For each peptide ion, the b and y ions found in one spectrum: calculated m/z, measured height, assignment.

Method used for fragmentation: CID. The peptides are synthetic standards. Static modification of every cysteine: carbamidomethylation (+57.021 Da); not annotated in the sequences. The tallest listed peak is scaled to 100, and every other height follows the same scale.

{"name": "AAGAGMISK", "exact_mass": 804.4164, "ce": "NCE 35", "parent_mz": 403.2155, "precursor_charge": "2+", "msms": [[143.081,20,"b2"],[147.113,1,"y1"],[200.103,6,"b3"],[234.145,4,"y2"],[271.140,11,"b4"],[328.162,1,"b5"],[332.178,4,"y7^2"],[347.229,3,"y3"],[367.697,9,"y8^2"],[459.202,2,"b6"],[478.269,3,"y4"],[535.291,30,"y5"],[572.286,3,"b7"],[606.328,7,"y6"],[659.318,2,"b8"],[663.349,100,"y7"],[734.387,3,"y8"]]}

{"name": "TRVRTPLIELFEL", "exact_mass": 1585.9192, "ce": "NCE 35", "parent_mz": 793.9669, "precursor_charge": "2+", "msms": [[258.156,1,"b2"],[356.217,1,"b6^2"],[357.224,1,"b3"],[408.213,1,"y3"],[412.759,3,"b7^2"],[469.301,7,"b8^2"],[513.326,4,"b4"],[521.297,1,"y4"],[533.822,46,"b9^2"],[590.364,21,"b10^2"],[614.373,2,"b5"],[615.858,2,"y10^2"],[650.340,11,"y5"],[663.898,30,"b11^2"],[665.392,1,"y11^2"],[711.426,26,"b6"],[728.420,100,"b12^2"],[743.443,4,"y12^2"],[763.424,12,"y6"],[824.510,2,"b7"],[876.508,2,"y7"],[937.594,3,"b8"],[973.560,3,"y8"],[1066.637,2,"b9"],[1074.608,2,"y9"],[1179.721,2,"b10"],[1230.709,2,"y10"],[1329.778,7,"y11"]]}

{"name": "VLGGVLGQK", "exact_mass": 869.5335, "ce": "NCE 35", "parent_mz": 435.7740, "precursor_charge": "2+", "msms": [[213.160,34,"b2"],[270.181,2,"b3"],[329.698,2,"y7^2"],[332.193,4,"y3"],[386.240,4,"y8^2"],[426.271,5,"b5"],[445.277,5,"y4"],[539.355,4,"b6"],[601.367,3,"y6"],[658.388,100,"y7"],[724.435,3,"b8"],[771.472,5,"y8"]]}

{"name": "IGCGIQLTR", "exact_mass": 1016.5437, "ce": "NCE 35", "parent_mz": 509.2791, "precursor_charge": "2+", "msms": [[171.113,4,"b2"],[175.119,8,"y1"],[259.158,4,"y4^2"],[276.167,21,"y2"],[315.700,1,"y5^2"],[331.143,31,"b3"],[388.165,12,"b4"],[389.251,27,"y3"],[424.226,100,"y7^2"],[452.737,22,"y8^2"],[501.249,37,"b5"],[517.309,50,"y4"],[629.308,15,"b6"],[630.393,21,"y5"],[687.415,62,"y6"],[742.392,13,"b7"],[843.439,5,"b8"],[847.445,18,"y7"],[904.467,24,"y8"]]}

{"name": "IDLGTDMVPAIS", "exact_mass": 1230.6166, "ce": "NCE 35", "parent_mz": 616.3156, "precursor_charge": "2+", "msms": [[219.134,4,"y2"],[387.224,75,"y4"],[486.292,27,"y5"],[500.271,8,"b5"],[732.360,8,"y7"],[746.339,31,"b7"],[845.407,100,"b8"],[890.429,3,"y9"],[1013.497,39,"b10"],[1126.581,8,"b11"]]}

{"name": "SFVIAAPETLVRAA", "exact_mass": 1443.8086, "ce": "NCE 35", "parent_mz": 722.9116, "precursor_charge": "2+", "msms": [[235.108,4,"b2"],[317.193,11,"y3"],[334.176,9,"b3"],[416.262,6,"y4"],[447.260,7,"b4"],[518.297,16,"b5"],[529.346,4,"y5"],[556.327,4,"y11^2"],[589.334,43,"b6"],[605.861,5,"y12^2"],[630.393,8,"y6"],[642.869,37,"b12^2"],[678.388,34,"b13^2"],[679.396,4,"y13^2"],[686.387,3,"b7"],[759.436,2,"y7"],[815.430,4,"b8"],[856.489,100,"y8"],[916.477,3,"b9"],[927.526,41,"y9"],[998.563,30,"y10"],[1029.562,4,"b10"],[1111.647,11,"y11"],[1128.630,14,"b11"],[1284.731,2,"b12"]]}

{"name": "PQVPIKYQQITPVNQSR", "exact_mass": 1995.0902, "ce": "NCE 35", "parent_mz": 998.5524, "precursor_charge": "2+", "msms": [[325.187,9,"b3"],[390.210,2,"y3"],[504.252,9,"y4"],[535.324,5,"b5"],[603.321,2,"y5"],[663.419,6,"b6"],[700.374,80,"y6"],[731.394,16,"y12^2"],[787.936,2,"y13^2"],[801.421,54,"y7"],[826.482,8,"b7"],[836.462,100,"y14^2"],[867.981,2,"b15^2"],[885.997,45,"y15^2"],[914.505,18,"y8"],[950.026,4,"y16^2"],[954.541,14,"b8"],[1042.564,23,"y9"],[1082.599,6,"b9"],[1170.623,39,"y10"],[1195.683,23,"b10"],[1296.731,32,"b11"],[1333.686,67,"y11"],[1461.781,23,"y12"],[1492.852,5,"b13"],[1574.865,3,"y13"],[1606.895,2,"b14"],[1671.918,58,"y14"],[1734.954,1,"b15"],[1770.986,2,"y15"],[1821.986,3,"b16"]]}

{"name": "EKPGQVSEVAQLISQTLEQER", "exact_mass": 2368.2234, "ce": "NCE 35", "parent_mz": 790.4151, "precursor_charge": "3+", "msms": [[258.145,3,"b2"],[304.162,15,"y2"],[355.198,1,"b3"],[412.219,2,"b4"],[432.220,35,"y3"],[452.230,2,"y7^2"],[495.746,3,"y8^2"],[513.267,2,"b10^2"],[540.278,3,"b5"],[552.288,4,"y9^2"],[561.263,83,"y4"],[577.296,9,"b11^2"],[608.830,7,"y10^2"],[633.838,34,"b12^2"],[639.346,6,"b6"],[672.859,5,"y11^2"],[674.347,54,"y5"],[690.380,25,"b13^2"],[708.378,6,"y12^2"],[726.378,5,"b7"],[733.896,14,"b14^2"],[757.912,6,"y13^2"],[775.394,53,"y6"],[797.925,4,"b15^2"],[822.434,2,"y14^2"],[848.449,41,"b16^2"],[855.421,5,"b8"],[903.453,32,"y7"],[904.991,37,"b17^2"],[915.484,1,"y16^2"],[954.489,7,"b9"],[969.513,60,"b18^2"],[990.485,100,"y8"],[1008.024,3,"y18^2"],[1025.526,14,"b10"],[1033.542,51,"b19^2"],[1056.550,24,"y19^2"],[1098.063,73,"b20^2"],[1103.569,31,"y9"],[1120.598,1,"y20^2"],[1153.585,7,"b11"],[1216.653,7,"y10"],[1266.669,8,"b12"],[1344.712,2,"y11"],[1379.753,8,"b13"],[1466.785,2,"b14"]]}

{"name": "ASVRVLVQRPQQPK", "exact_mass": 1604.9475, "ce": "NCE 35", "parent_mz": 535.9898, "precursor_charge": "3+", "msms": [[244.166,17,"y2"],[299.171,7,"y5^2"],[313.703,2,"b6^2"],[363.237,2,"b7^2"],[372.224,2,"y3"],[414.246,2,"b4"],[441.251,2,"y7^2"],[490.785,7,"y8^2"],[500.283,2,"y4"],[505.317,18,"b9^2"],[513.314,4,"b5"],[547.327,4,"y9^2"],[553.843,1,"b10^2"],[597.336,20,"y5"],[617.873,30,"b11^2"],[626.398,38,"b6"],[674.912,2,"y11^2"],[681.902,100,"b12^2"],[724.446,2,"y12^2"],[725.467,9,"b7"],[730.428,7,"b13^2"],[753.437,2,"y6"],[767.962,2,"y13^2"],[853.525,3,"b8"],[881.495,2,"y7"]]}

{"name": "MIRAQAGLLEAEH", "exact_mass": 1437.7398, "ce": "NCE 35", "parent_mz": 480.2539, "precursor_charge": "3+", "msms": [[156.077,8,"y1"],[243.103,4,"y4^2"],[245.132,3,"b2"],[285.119,3,"y2"],[299.645,28,"y5^2"],[300.668,3,"b5^2"],[336.187,5,"b6^2"],[356.156,33,"y3"],[364.697,12,"b7^2"],[384.698,6,"y7^2"],[401.233,3,"b3"],[420.217,5,"y8^2"],[421.239,65,"b8^2"],[472.270,2,"b4"],[485.199,6,"y4"],[542.303,18,"b10^2"],[577.821,4,"b11^2"],[598.283,100,"y5"],[600.329,11,"b5"],[642.342,6,"b12^2"],[654.357,20,"y12^2"],[671.366,8,"b6"],[711.367,10,"y6"],[728.387,16,"b7"],[768.389,7,"y7"],[839.426,3,"y8"],[841.471,30,"b8"]]}

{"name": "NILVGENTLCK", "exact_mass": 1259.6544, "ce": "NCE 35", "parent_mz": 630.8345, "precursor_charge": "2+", "msms": [[228.134,19,"b2"],[307.143,9,"y2"],[341.218,47,"b3"],[420.228,4,"y3"],[440.287,31,"b4"],[497.308,4,"b5"],[517.271,18,"y9^2"],[521.275,5,"y4"],[573.813,3,"y10^2"],[635.318,2,"y5"],[740.394,3,"b7"],[764.361,11,"y6"],[821.382,100,"y7"],[841.441,3,"b8"],[920.451,62,"y8"],[954.525,7,"b9"],[1033.535,68,"y9"],[1114.556,9,"b10"]]}

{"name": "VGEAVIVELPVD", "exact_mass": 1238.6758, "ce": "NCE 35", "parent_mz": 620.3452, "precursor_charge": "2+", "msms": [[286.140,1,"b3"],[330.166,47,"y3"],[357.177,4,"b4"],[443.250,53,"y4"],[456.245,28,"b5"],[569.329,100,"b6"],[572.293,66,"y5"],[668.398,76,"b7"],[671.361,88,"y6"],[784.445,36,"y7"],[797.440,55,"b8"],[883.513,2,"y8"],[910.524,63,"b9"],[1007.577,6,"b10"],[1106.646,12,"b11"]]}

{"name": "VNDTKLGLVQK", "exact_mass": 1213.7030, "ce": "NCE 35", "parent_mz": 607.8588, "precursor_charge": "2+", "msms": [[214.119,2,"b2"],[275.171,4,"y2"],[329.146,4,"b3"],[374.240,4,"y3"],[430.193,4,"b4"],[443.790,11,"y8^2"],[487.324,6,"y4"],[501.303,17,"y9^2"],[534.806,2,"b10^2"],[544.345,17,"y5"],[558.288,17,"b5"],[657.429,100,"y6"],[671.372,6,"b6"],[728.394,89,"b7"],[785.524,9,"y7"],[841.478,6,"b8"],[886.572,11,"y8"],[940.546,9,"b9"],[1001.599,9,"y9"],[1068.605,4,"b10"]]}

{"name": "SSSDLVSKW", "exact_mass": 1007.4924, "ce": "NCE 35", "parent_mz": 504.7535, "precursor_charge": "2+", "msms": [[175.071,10,"b2"],[205.097,50,"y1"],[262.103,3,"b3"],[316.692,1,"y5^2"],[333.192,13,"y2"],[374.205,1,"y6^2"],[377.130,8,"b4"],[402.709,5,"b8^2"],[417.721,13,"y7^2"],[420.224,50,"y3"],[461.237,5,"y8^2"],[490.214,35,"b5"],[519.293,35,"y4"],[589.283,48,"b6"],[632.377,11,"y5"],[676.315,15,"b7"],[747.404,10,"y6"],[804.410,100,"b8"],[834.436,35,"y7"]]}